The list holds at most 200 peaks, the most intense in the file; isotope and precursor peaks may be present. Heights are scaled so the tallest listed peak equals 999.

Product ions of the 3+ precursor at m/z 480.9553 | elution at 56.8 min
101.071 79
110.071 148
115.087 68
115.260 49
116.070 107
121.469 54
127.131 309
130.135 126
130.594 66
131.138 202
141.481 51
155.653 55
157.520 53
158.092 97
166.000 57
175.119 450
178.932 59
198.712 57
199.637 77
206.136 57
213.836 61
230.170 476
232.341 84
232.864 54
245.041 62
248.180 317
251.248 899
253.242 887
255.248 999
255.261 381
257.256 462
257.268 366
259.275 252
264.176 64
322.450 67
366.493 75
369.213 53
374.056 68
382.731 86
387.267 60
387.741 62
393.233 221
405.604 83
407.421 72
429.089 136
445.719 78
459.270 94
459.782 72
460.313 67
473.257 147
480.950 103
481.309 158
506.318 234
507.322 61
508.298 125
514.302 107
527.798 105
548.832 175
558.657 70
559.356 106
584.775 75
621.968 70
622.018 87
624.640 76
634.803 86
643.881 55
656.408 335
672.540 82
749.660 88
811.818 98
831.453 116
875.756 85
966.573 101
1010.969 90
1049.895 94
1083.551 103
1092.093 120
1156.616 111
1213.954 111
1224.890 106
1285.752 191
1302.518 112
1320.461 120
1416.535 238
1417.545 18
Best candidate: [TMT6plex]-DQVGRPTAVIR
ID confidence: 0.90
Monoisotopic mass: 1439.8412 Da; Explained intensity: 22%; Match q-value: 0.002; Protein: Dihydropyrimidinase (A0A3Q2CQB2); Location: 476-486; Taxon: Cyprinodon variegatus; Residues whose order the peaks leave open: V3-R5, T7-A8, V9-I10
Marked peaks: 230.170 intact tag, 175.119 y1, 656.408 y6, 127.131 tag reporter, 393.233 b5^2, 131.138 tag reporter, 548.832 y10^2, 473.257 b2, 130.135 tag reporter, 559.356 y5, 527.798 b8^2, 158.092 y1-17, 101.071 Imm-Q, 387.267 y3

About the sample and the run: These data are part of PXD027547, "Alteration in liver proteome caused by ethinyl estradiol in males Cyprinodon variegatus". Organism: Cyprinodon variegatus. Experimental condition: run type: fraction series; material: liver; sex: male; TMT mix: 5 ethinyl estradiol 100 ng/L pools and 5 solvent control (DMSO) pools; time: 7 days exposure. Proteins were subjected to digestion with trypsin. For these measurements the instrument was LTQ Orbitrap Elite.